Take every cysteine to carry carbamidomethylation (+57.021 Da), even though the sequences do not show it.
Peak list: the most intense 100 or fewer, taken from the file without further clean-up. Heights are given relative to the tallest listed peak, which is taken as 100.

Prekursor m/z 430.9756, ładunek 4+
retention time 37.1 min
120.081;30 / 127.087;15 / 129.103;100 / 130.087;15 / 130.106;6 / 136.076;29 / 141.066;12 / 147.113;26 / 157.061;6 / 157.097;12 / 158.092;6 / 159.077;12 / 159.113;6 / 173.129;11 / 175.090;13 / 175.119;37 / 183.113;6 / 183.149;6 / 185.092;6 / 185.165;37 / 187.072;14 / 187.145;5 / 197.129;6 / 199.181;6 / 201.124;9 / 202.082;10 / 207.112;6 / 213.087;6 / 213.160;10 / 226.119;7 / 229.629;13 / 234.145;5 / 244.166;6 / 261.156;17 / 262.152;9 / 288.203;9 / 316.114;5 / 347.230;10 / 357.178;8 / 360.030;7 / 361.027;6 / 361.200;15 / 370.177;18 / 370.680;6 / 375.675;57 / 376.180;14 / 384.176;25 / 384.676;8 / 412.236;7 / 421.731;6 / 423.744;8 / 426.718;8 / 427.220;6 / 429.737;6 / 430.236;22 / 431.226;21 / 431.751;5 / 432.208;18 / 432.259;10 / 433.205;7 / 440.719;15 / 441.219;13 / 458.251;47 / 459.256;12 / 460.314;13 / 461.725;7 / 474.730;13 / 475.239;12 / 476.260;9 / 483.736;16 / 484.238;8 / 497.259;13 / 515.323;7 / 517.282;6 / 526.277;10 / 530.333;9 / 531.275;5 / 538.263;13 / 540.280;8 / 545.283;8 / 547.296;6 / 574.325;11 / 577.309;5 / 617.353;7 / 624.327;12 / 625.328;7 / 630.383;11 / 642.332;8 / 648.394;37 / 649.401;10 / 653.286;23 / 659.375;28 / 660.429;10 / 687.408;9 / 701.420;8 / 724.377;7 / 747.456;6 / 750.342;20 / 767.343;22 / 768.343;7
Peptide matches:
1) GEELKGHNTLPSPWR	0.99
Theoretical neutral mass: 1719.8693 Da
Mass error: +2.3 ppm
Bond coverage: 8 of 14
Protein: Glutamine--tRNA ligase (QARS1, P47897)
Order taken from the database: G1-E2, L4-T9
Peaks accounted for: y(1)-NH3 = 158.092 | a(2) = 159.077 | y(1) = 175.119 | b(2) = 187.072 | y(3)^2 = 229.629 | b(3) = 316.114 | y(2) = 361.200 | prec-NH3^4 = 426.718 | y(3) = 458.251 | y(3) 13C = 459.256 | b(9)-H2O^2 = 474.730 | b(9)^2 = 483.736 | b(9)^2 13C = 484.238 | b(10)-H2O^2 = 531.275 | b(10)^2 = 540.280 | y(4) = 545.283 | y(5)-H2O = 624.327 | y(5)-H2O 13C = 625.328 | y(5) = 642.332

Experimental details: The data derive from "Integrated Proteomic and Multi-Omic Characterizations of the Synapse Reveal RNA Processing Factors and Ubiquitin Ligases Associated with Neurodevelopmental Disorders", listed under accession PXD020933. The study's record names Homo sapiens and Mus musculus. Experimental condition: strain: hiPSC-derived induced neurons; material: induced neurons; time: 3 weeks; extract: postsynaptic density fraction. Digestion protease: trypsin. The instrument was Q Exactive, and the fragmentation method was HCD.